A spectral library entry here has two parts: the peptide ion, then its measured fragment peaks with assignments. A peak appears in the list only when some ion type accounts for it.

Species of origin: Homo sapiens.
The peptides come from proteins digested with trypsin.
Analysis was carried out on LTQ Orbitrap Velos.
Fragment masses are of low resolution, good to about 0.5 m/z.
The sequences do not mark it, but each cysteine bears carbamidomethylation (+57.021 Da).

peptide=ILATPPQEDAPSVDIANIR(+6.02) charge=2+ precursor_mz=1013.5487
592.3	3	y5
707.4	3	y6
814.4	100	y15++
850.4	1	b8
864.8	16	y16++
891.3	3	y17-H2O++
900.4	3	y17++
965.3	2	b9
990.5	9	y9
991.5	2	y9 M+1
1018.4	1	b10-H2O
1036.4	3	b10
1061.5	5	y10
1176.5	3	y11
1319.5	1	b13
1434.5	1	b14
1627.6	11	y15
1628.6	3	y15 M+1
Assignment confidence: 99%